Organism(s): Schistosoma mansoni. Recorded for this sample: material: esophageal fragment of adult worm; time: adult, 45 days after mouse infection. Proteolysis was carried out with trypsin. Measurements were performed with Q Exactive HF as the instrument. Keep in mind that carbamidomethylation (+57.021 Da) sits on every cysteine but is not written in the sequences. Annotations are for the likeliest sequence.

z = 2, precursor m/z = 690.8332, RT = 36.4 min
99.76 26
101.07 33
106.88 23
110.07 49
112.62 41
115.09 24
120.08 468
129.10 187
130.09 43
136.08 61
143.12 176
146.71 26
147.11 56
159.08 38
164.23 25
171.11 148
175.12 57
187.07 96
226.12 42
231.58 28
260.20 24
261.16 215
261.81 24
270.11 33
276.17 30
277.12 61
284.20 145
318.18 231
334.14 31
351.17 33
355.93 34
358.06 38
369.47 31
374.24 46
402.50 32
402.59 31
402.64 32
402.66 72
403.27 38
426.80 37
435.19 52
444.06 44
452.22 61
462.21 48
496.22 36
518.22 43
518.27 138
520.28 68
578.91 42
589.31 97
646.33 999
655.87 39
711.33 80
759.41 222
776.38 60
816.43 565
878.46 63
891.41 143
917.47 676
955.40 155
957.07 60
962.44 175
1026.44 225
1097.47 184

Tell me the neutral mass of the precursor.
Computed: 1379.652 Da. Method: (m/z − 1.00728) × 2.

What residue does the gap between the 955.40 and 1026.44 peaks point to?
Taking the difference yields 71.04, in agreement with alanine (A), residue mass 71.04.

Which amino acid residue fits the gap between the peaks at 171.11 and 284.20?
Measured gap 113.09 versus residue mass 113.08: a match to leucine or isoleucine (L/I).

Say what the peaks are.
y1 +K (147.11); y3 +M[Oxidation]G (351.17); y4 +T (452.22); y7 +STA (711.33); y9 +DE (955.40); y10 +A (1026.44); y11 +A (1097.47); b2 +GI (171.11); b3 +L (284.20); y1-18 (129.10); y1-17 (130.09); y3-17 (334.14); y4-17 (435.19); y8-64 (776.38); y9-64 (891.41); y10-64 (962.44); a2 (143.12)

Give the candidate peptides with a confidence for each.
1. GILAADESTATM[Oxidation]GK	99%
Another precursor seems to contribute: GEFETGIGAGGQTR, charge 2, m/z 690.33; its peaks: y1 (175.12); b2 (187.07); y2 (276.17); y5 (518.27); y6 (589.31); y7 (646.33); y8 (759.41); y9 (816.43); y10 (917.47)